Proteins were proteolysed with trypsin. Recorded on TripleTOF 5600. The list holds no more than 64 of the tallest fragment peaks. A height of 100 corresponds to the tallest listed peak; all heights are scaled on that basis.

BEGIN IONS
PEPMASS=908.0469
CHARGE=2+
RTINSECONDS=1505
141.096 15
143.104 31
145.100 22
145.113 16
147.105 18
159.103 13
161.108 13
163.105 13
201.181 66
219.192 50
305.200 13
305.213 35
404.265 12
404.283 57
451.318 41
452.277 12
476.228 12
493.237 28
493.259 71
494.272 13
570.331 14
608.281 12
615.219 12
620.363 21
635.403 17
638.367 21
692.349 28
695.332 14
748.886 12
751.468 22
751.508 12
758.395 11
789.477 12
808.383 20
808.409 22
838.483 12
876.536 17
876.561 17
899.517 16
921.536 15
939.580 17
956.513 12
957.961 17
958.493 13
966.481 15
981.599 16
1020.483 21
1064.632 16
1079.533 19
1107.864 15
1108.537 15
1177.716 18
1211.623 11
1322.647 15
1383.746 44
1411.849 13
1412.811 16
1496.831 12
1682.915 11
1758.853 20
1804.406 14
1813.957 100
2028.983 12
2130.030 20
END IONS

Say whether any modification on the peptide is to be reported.
Yes. Present: an iTRAQ 8-plex tag on the N-terminus and an iTRAQ 8-plex tag on K11.

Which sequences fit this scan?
{"(itraq8)-VSFISTPTNIK(itraq8)": 0.99}

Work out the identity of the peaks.
305.213,tag ion
404.283,b1
451.318,y1
620.363,b3-H2O
751.468,b4
876.536,y5
921.536,b6-H2O
1064.632,y7
1177.716,y8

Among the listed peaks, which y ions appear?
y1, y5, y7 and y8.

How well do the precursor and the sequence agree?
Calculated m/z: 908.0454; error: +1.6 ppm.

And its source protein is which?
Uncharacterized protein (Ahy_A04g017756, A0A445DBY4), residues 41 to 51; number of other genes with the same peptide: 4.